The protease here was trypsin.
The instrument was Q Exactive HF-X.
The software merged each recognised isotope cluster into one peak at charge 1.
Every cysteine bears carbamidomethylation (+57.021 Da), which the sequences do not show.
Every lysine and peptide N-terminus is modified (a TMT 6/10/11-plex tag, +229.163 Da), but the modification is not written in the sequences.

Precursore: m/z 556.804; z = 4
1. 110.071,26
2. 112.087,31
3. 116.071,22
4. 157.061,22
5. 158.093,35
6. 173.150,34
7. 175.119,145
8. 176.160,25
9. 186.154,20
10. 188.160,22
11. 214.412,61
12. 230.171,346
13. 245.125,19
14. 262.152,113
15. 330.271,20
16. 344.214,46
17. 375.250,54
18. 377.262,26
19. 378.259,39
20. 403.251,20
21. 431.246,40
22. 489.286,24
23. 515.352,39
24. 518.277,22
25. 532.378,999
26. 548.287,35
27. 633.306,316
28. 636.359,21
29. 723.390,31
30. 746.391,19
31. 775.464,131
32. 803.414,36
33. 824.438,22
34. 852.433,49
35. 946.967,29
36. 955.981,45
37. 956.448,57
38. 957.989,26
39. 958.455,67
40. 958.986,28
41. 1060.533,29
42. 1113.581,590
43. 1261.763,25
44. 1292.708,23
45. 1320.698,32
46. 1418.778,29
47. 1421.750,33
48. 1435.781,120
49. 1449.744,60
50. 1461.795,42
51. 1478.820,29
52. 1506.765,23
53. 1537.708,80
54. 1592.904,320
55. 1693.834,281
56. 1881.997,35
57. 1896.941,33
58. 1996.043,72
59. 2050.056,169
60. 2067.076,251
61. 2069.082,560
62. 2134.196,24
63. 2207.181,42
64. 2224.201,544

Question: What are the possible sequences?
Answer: NSSDLGCKEGADKR
Probability correct: 99%

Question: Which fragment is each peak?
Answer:
112.087  R-NH3 immonium
158.093  y1-NH3
175.119  y1
230.171  whole tag
344.214  b1
403.251  a2
431.246  b2
515.352  y2-NH3
518.277  b3
532.378  y2
633.306  b4
746.391  b5
775.464  y5
803.414  b6
1261.763  y7
1292.708  a8
1320.698  b8
1421.750  a9
1449.744  b9
1461.795  y9-NH3
1478.820  y9
1506.765  b10
2224.201  p

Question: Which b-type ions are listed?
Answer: b1, b2, b3, b4, b5, b6, b8, b9 and b10.

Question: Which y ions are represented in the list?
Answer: y1, y2, y5, y7 and y9.

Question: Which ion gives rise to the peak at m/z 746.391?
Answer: What appears at m/z 746.391 is b5, namely the first 5 residues (NSSDL), charge 1+.

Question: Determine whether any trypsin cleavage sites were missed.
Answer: Missed after K8 and K13; count 2.